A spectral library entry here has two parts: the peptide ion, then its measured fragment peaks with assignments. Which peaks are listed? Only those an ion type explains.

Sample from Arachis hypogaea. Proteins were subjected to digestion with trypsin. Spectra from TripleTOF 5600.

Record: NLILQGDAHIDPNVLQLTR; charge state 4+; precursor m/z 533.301
200.135	999	a2
228.132	516	b2
242.148	226	LQ internal
259.137	161	y2-NH3
276.167	147	y2
341.218	516	b3
372.222	60	y3-NH3
389.250	359	y3
454.306	49	b4
499.304	103	y4-H2O
500.289	280	y4-NH3
517.311	941	y4
630.397	523	y5
729.469	51	y6
923.538	76	y8-NH3
940.575	222	y8
Estimated probability: 0.99

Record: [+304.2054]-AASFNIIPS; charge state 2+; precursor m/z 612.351
203.100	912	y2
262.117	50	FN internal
376.242	163	b1
447.282	226	b2
516.305	81	b3-H2O
534.318	123	b3
663.373	43	b4-H2O
681.377	109	b4
795.436	999	b5
908.517	650	b6
1021.608	195	b7
Estimated probability: 0.99